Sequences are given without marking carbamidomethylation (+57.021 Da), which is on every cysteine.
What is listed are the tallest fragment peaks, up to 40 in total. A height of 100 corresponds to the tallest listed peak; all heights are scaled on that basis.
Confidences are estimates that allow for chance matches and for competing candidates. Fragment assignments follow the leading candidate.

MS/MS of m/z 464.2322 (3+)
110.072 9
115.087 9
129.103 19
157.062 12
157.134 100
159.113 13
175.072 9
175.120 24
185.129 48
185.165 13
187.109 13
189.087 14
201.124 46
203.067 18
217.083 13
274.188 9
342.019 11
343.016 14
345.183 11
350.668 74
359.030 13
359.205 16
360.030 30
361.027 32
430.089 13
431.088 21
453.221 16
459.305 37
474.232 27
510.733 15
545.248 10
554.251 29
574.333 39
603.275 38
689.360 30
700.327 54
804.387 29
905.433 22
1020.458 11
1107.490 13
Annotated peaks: y1 = 175.120, y2 = 274.188, y4 = 459.305, y5 = 574.333, y6 = 689.360, y6++ = 345.183, y7 = 804.387, y8 = 905.433, y8++ = 453.221, y9 = 1020.458, y9++ = 510.733, y10 = 1107.490, y10++ = 554.251, b2 = 185.129, y10-H2O++ = 545.248, a2 = 157.134, int VS-CO = 159.113, int SD-CO = 175.072, int VS = 187.109, int DT-CO = 189.087, int SD = 203.067, int DT = 217.083
Rank 1: ALVSDTDDN(deam)GKVR
Confidence in the match: 0.99
Mods: deamidation on N9; Formula: C56H95N17O24; Explained intensity: 54%; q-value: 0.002; Source protein: Uncharacterized protein (FUG_LOCUS337063, A0A2H3HLA7); Precursor neutral mass: 1389.675 Da; Stretches of unproven order: A1-L2, G10-K11

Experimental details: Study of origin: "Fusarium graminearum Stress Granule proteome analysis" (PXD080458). Derived from Fusarium graminearum. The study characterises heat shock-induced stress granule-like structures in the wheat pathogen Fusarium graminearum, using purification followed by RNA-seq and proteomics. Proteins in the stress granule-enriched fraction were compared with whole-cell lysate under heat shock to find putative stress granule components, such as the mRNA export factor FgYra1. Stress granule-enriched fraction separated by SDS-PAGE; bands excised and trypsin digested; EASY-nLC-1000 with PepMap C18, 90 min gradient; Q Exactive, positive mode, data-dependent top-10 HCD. Experimental condition: extract: stress granule-enriched fraction. The proteins had been digested by trypsin. Run on Q Exactive.